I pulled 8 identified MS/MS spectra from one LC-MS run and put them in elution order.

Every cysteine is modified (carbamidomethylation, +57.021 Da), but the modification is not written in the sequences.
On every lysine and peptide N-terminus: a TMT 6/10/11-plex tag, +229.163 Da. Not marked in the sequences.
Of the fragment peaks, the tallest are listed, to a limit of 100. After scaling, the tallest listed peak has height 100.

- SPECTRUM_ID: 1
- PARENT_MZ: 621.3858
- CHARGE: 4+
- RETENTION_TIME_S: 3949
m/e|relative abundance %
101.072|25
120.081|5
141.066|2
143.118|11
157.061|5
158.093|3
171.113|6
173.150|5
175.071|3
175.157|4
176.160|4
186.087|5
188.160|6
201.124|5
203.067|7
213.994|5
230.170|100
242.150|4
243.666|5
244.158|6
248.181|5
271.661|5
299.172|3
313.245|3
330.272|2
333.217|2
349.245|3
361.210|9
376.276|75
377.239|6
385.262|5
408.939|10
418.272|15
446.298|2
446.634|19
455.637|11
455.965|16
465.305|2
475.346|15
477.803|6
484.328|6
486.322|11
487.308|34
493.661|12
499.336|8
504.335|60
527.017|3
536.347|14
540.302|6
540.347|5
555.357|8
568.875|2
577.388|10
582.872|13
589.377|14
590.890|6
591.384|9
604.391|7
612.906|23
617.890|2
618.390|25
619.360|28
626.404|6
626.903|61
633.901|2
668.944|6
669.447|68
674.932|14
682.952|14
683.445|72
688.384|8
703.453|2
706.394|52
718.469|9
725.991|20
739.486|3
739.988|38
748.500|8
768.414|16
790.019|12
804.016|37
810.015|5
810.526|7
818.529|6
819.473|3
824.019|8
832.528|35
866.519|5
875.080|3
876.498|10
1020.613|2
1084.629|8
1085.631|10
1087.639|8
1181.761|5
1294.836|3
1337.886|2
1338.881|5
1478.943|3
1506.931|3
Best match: MKPRPIAILQGLSDQK
Chance of being right: 99%
Alternative assignments: none in contention
PTMs: only the fixed ones; Cleavages seen: 12 of 15; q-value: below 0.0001; Species: Mus musculus
What each peak is: y1 at 376.28; y2 at 504.34; y3 at 619.36; y4 at 706.39; y5 at 819.47; y6 at 876.50; b1 at 361.21; b2 at 718.47; b6 at 1181.76; b6(2+) at 591.38; b7(2+) at 626.90; b7(3+) at 418.27; b8(2+) at 683.45; b8(3+) at 455.97; b9(2+) at 739.99; b9(3+) at 493.66; b10(2+) at 804.02; b10(3+) at 536.35; b11(2+) at 832.53; b11(3+) at 555.36; y2-H2O at 486.32; y2-NH3 at 487.31; y2-NH3(2+) at 244.16; y4-H2O at 688.38; b4-NH3(2+) at 477.80; b6-NH3(2+) at 582.87; b7-NH3(2+) at 618.39; b8-NH3(2+) at 674.93; b11-NH3(2+) at 824.02; a1 at 333.22; internal GL-CO at 143.12; internal QG-CO at 158.09; internal GL at 171.11; internal SD-CO at 175.07; internal QG at 186.09; internal LS at 201.12; internal SD at 203.07; internal LQ at 242.15; internal LQG at 299.17; immonium Q at 101.07; whole tag at 230.17

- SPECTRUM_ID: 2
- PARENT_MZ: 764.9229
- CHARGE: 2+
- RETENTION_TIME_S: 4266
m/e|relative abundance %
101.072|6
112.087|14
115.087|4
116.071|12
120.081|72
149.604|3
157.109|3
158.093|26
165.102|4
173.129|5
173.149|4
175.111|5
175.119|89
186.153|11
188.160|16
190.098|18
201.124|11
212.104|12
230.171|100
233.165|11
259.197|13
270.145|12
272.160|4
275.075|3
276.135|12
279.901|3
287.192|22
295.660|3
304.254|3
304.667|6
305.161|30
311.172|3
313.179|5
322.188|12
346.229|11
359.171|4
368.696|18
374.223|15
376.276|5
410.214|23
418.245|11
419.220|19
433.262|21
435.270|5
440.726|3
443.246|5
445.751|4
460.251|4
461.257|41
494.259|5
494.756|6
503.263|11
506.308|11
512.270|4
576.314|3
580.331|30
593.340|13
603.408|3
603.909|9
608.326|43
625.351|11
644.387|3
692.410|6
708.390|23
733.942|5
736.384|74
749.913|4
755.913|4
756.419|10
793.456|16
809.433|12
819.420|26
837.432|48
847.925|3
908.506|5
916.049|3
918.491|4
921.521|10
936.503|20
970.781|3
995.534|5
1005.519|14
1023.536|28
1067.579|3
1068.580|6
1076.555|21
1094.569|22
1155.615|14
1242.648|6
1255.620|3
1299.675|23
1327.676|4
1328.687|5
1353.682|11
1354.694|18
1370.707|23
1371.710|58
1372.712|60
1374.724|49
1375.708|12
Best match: GSSFQTVSALFR
Chance of being right: 99%
Alternative assignments: none in contention
PTMs: only the fixed ones; Cleavages seen: 11 of 11; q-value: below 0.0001
What each peak is: y1 at 175.12; y2 at 322.19; y3 at 435.27; y4 at 506.31; y5 at 593.34; y6 at 692.41; y7 at 793.46; y8 at 921.52; y9 at 1068.58; y10 at 1155.62; y11 at 1242.65; b1 at 287.19; b2 at 374.22; b3 at 461.26; b4 at 608.33; b5 at 736.38; b6 at 837.43; b7 at 936.50; b8 at 1023.54; b9 at 1094.57; y1-H2O at 157.11; y1-NH3 at 158.09; y2-NH3 at 305.16; y3-NH3 at 418.25; y5-NH3 at 576.31; b3-H2O at 443.25; b6-H2O at 819.42; b7-H2O at 918.49; b8-H2O at 1005.52; b9-H2O at 1076.56; a1 at 259.20; a2 at 346.23; a3 at 433.26; a4 at 580.33; a5 at 708.39; a6 at 809.43; a7 at 908.51; a8 at 995.53; precursor-H2O(2+) at 755.91; internal TV-CO at 173.13; internal TV at 201.12; internal SAL at 272.16; internal FQ at 276.14; immonium Q at 101.07; immonium R-NH3 at 112.09; immonium F at 120.08; whole tag at 230.17

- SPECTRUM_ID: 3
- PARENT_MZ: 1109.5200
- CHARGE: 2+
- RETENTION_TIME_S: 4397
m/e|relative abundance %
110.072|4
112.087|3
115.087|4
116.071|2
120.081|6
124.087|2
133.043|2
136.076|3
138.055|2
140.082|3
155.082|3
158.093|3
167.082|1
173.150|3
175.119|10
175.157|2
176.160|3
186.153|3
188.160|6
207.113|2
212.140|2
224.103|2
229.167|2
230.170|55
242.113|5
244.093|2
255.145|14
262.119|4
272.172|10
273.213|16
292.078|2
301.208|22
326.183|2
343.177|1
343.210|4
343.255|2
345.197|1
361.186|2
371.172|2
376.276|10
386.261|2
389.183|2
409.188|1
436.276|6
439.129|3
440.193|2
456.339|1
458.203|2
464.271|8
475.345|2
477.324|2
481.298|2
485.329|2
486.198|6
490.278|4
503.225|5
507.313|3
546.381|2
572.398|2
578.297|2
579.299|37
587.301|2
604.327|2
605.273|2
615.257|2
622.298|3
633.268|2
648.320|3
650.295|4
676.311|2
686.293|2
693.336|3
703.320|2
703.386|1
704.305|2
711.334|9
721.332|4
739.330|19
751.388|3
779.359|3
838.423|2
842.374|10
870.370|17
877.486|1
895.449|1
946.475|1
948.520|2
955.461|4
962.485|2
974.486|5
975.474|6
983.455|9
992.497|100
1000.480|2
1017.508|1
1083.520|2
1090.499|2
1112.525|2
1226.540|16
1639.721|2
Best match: AYDCMLQDPGSFNFAPR
Chance of being right: 99%
Alternative assignments: none in contention
PTMs: only the fixed ones; Cleavages seen: 15 of 16; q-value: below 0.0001; Species: Mus musculus
What each peak is: y1 at 175.12; y2 at 272.17; y3 at 343.21; y4 at 490.28; y5 at 604.33; y6 at 751.39; y7 at 838.42; y8 at 895.45; y9 at 992.50; b1 at 301.21; b2 at 464.27; b3 at 579.30; b4 at 739.33; b5 at 870.37; b6 at 983.46; b8 at 1226.54; y1-NH3 at 158.09; y2-NH3 at 255.15; y3-NH3 at 326.18; y9-H2O at 974.49; y9-NH3 at 975.47; y10-NH3 at 1090.50; a1 at 273.21; a2 at 436.28; a4 at 711.33; a5 at 842.37; a6 at 955.46; internal PG at 155.08; internal PGS-H2O at 224.10; internal PGS at 242.11; internal QD at 244.09; internal FN at 262.12; internal CM at 292.08; internal PGSF at 389.18; internal FNF at 409.19; internal YDC at 439.13; internal PGSFN at 503.23; internal PGSFNF at 650.30; immonium R-NH3 at 112.09; immonium F at 120.08; immonium C(cam) at 133.04; immonium Y at 136.08; whole tag at 230.17

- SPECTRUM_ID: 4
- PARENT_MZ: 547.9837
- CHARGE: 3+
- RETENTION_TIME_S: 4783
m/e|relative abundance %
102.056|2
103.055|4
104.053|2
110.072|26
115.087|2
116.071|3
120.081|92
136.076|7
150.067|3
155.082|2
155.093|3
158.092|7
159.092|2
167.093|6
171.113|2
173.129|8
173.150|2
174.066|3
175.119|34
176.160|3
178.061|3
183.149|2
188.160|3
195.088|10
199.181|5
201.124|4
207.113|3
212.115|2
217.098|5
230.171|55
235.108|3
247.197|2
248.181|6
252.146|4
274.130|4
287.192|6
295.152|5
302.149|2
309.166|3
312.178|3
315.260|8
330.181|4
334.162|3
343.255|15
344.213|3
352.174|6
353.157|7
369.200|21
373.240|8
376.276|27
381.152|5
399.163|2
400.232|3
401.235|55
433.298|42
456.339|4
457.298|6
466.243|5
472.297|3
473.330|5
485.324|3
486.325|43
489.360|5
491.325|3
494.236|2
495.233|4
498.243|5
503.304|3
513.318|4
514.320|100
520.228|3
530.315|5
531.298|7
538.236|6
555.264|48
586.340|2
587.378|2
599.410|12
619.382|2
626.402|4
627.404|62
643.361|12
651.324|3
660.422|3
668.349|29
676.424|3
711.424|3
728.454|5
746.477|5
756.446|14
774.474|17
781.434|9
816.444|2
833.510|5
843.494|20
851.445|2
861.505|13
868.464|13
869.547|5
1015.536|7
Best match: GNLLFSLIGEGHR
Chance of being right: 99%
Alternative assignments: none in contention
PTMs: only the fixed ones; Cleavages seen: 12 of 12; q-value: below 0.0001; Species: Mus musculus
What each peak is: y1 at 175.12; y2 at 312.18; y3 at 369.20; y4 at 498.24; y5 at 555.26; y6 at 668.35; y7 at 781.43; y8 at 868.46; y9 at 1015.54; b1 at 287.19; b2 at 401.24; b3 at 514.32; b4 at 627.40; b5 at 774.47; b6 at 861.51; y1-NH3 at 158.09; y2-NH3 at 295.15; y3-NH3 at 352.17; y5-NH3 at 538.24; y6-NH3 at 651.32; y8-NH3 at 851.45; b6-H2O at 843.49; a2 at 373.24; a3 at 486.33; a4 at 599.41; a5 at 746.48; a6 at 833.51; internal GH-CO at 167.09; internal IG at 171.11; internal SL-CO at 173.13; internal GH at 195.09; internal SL at 201.12; internal FS-CO at 207.11; internal FS-H2O at 217.10; internal FS at 235.11; internal GEGH at 381.15; immonium E at 102.06; immonium H at 110.07; immonium F at 120.08; whole tag at 230.17

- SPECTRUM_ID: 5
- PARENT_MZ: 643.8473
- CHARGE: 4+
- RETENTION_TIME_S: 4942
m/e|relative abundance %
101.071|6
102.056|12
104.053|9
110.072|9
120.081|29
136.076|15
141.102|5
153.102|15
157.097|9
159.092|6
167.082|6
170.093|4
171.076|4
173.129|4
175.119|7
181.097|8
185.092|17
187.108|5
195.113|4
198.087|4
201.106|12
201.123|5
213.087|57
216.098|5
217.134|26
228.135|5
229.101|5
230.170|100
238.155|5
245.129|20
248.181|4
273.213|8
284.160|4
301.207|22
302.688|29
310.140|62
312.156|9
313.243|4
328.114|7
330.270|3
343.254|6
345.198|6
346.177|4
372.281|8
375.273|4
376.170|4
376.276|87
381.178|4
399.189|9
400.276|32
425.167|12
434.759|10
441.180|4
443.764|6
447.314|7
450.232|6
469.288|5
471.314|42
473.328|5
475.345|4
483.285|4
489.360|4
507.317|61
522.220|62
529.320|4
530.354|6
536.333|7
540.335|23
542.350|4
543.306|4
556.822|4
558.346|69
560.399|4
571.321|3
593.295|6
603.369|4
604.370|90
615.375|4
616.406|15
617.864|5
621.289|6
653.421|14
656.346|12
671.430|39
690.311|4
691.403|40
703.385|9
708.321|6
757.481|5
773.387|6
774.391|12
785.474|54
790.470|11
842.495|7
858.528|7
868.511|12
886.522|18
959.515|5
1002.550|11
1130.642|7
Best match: AVASLNTPFMPPDPDVSPMK
Chance of being right: 99%
Alternative assignments: none in contention
PTMs: only the fixed ones; Cleavages seen: 15 of 19; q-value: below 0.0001; Species: Mus musculus
What each peak is: y1 at 376.28; y2 at 507.32; y3 at 604.37; y3(2+) at 302.69; y4 at 691.40; y5 at 790.47; y7 at 1002.55; y10(2+) at 656.35; b1 at 301.21; b2 at 400.28; b3 at 471.31; b4 at 558.35; b5 at 671.43; b6 at 785.47; b7 at 886.52; b9 at 1130.64; b4-H2O at 540.34; b5-H2O at 653.42; b7-H2O at 868.51; a1 at 273.21; a2 at 372.28; a4 at 530.35; a6 at 757.48; a7 at 858.53; internal SP-CO at 157.10; internal SP-H2O at 167.08; internal SL-CO at 173.13; internal SP at 185.09; internal VS at 187.11; internal PP at 195.11; internal NT-H2O at 198.09; internal MP-CO at 201.11; internal SL at 201.12; internal PD at 213.09; internal NT at 216.10; internal PF-CO at 217.13; internal LN at 228.14; internal MP at 229.10; internal PF at 245.13; internal VSP at 284.16; internal PPD at 310.14; internal PDV at 312.16; internal DPD at 328.11; internal TPF at 346.18; internal PFM at 376.17; internal PDVS at 399.19; internal PDPD at 425.17; internal MPPD at 441.18; internal PPDPD at 522.22; internal PPDPDV at 621.29; immonium M at 104.05; immonium F at 120.08; whole tag at 230.17

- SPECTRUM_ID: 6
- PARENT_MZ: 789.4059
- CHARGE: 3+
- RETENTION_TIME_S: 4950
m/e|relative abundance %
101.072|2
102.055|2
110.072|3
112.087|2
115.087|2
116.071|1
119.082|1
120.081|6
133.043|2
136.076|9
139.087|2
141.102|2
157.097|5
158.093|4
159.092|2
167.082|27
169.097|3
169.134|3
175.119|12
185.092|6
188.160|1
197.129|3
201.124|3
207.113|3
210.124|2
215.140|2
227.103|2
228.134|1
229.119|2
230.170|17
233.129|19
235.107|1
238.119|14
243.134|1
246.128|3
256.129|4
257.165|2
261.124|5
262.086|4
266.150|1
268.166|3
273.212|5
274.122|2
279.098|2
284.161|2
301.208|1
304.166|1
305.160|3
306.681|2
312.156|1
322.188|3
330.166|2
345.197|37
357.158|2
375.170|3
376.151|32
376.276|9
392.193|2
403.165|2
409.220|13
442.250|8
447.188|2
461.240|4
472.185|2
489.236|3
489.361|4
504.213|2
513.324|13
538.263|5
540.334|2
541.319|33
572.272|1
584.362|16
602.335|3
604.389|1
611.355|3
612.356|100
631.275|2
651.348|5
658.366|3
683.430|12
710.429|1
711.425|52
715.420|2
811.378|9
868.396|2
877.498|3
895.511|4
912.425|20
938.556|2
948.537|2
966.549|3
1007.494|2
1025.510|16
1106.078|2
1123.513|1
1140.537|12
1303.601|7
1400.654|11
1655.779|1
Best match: DPVAVPSAPYDITCLESFR
Chance of being right: 99%
Alternative assignments: none in contention
PTMs: only the fixed ones; Cleavages seen: 17 of 18; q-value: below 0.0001; Species: Mus musculus
What each peak is: y1 at 175.12; y2 at 322.19; y3 at 409.22; y4 at 538.26; y5 at 651.35; y6 at 811.38; y7 at 912.43; y8 at 1025.51; y9 at 1140.54; y10 at 1303.60; y11 at 1400.65; y14 at 1655.78; b1 at 345.20; b2 at 442.25; b3 at 541.32; b4 at 612.36; b5 at 711.43; b7 at 895.51; b8 at 966.55; y1-NH3 at 158.09; y2-NH3 at 305.16; y3-NH3 at 392.19; y4-NH3(2+) at 261.12; y8-H2O at 1007.49; y9-NH3 at 1123.51; b7-H2O at 877.50; b8-H2O at 948.54; a3 at 513.32; a4 at 584.36; a5 at 683.43; a8 at 938.56; internal AP-CO at 141.10; internal PS-CO at 157.10; internal PS-H2O at 167.08; internal AP at 169.10; internal PV-CO at 169.13; internal PS at 185.09; internal PV at 197.13; internal DI-CO at 201.12; internal SF-CO at 207.11; internal IT at 215.14; internal DI at 229.12; internal SF at 235.11; internal PSA-H2O at 238.12; internal LE at 243.13; internal CL-CO at 246.13; internal PSA at 256.13; internal TC at 262.09; internal VPS-H2O at 266.15; internal PVA at 268.17; internal CL at 274.12; internal YD at 279.10; internal VPS at 284.16; internal DIT-H2O at 312.16; internal DIT at 330.17; internal ITC-H2O at 357.16; internal ITC at 375.17; internal PYD at 376.15; internal CLE at 403.17; internal APYD at 447.19; internal PYDI at 489.24; internal TCLE at 504.21; internal PSAPYD at 631.28; immonium E at 102.06; immonium R-NH3 at 112.09; immonium F at 120.08; immonium C(cam) at 133.04; immonium Y at 136.08; whole tag at 230.17

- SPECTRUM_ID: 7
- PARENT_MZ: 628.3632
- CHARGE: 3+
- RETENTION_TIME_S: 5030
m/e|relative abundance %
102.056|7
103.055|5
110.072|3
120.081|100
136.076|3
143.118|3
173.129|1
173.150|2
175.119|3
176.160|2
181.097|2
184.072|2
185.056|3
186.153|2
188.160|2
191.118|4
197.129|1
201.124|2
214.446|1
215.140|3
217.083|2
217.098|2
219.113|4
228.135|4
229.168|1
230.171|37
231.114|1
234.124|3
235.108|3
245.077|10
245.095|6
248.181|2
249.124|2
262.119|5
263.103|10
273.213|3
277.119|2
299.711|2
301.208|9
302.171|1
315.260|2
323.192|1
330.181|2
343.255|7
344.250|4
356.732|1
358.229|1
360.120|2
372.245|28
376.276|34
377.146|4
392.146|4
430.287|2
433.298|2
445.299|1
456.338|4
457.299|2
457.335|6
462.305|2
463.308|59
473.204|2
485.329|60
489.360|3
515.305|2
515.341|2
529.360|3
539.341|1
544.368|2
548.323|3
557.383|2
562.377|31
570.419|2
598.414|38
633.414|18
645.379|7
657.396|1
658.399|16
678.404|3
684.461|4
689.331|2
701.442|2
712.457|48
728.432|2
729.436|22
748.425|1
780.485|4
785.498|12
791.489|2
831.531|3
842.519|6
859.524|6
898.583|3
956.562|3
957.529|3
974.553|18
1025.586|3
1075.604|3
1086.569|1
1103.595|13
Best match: AALLNFDEFAVSK
Chance of being right: 99%
Alternative assignments: none in contention
PTMs: only the fixed ones; Cleavages seen: 12 of 12; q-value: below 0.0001; Species: Mus musculus
What each peak is: y1 at 376.28; y2 at 463.31; y3 at 562.38; y4 at 633.41; y5 at 780.49; b1 at 301.21; b2 at 372.25; b3 at 485.33; b4 at 598.41; b5 at 712.46; b6 at 859.52; b7 at 974.55; b8 at 1103.60; y2-H2O at 445.30; y3-H2O at 544.37; b7-NH3 at 957.53; b8-NH3 at 1086.57; a1 at 273.21; a2 at 344.25; a3 at 457.34; a4 at 570.42; a5 at 684.46; a6 at 831.53; a8 at 1075.60; internal FA-CO at 191.12; internal DE-CO at 217.08; internal FA at 219.11; internal LN at 228.14; internal NF-CO at 234.12; internal FD-CO at 235.11; internal DE at 245.08; internal EF-CO at 249.12; internal NF at 262.12; internal FD at 263.10; internal EF at 277.12; internal NFD at 377.15; internal FDE at 392.15; immonium E at 102.06; immonium F at 120.08; whole tag at 230.17

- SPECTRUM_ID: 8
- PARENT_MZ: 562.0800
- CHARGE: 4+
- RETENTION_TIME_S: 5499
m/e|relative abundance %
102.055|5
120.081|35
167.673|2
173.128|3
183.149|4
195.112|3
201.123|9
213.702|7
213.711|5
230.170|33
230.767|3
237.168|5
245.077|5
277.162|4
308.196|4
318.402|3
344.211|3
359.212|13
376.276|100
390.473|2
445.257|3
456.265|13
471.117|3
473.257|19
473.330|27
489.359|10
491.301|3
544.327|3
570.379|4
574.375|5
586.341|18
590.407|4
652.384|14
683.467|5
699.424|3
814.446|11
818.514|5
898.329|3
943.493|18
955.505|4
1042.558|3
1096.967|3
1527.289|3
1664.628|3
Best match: EPPVFSSFPPIVETLK
Chance of being right: 90%
Alternative assignments: none in contention
PTMs: only the fixed ones; Cleavages seen: 7 of 15; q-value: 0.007; Species: Mus musculus
What each peak is: y1 at 376.28; y2 at 489.36; y3 at 590.41; y5 at 818.51; b1 at 359.21; b2 at 456.27; b4 at 652.38; b7-H2O at 955.51; internal PP at 195.11; internal PPI at 308.20; immonium E at 102.06; immonium F at 120.08; whole tag at 230.17

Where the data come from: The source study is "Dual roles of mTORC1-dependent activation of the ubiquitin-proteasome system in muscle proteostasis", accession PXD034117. The biological material was derived from Mus musculus. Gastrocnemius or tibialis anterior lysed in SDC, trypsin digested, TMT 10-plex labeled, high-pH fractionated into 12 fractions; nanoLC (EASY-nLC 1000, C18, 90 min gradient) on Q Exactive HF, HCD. Sample conditions: material: skeletal muscle. Cleaved with trypsin. Measured on Q Exactive HF.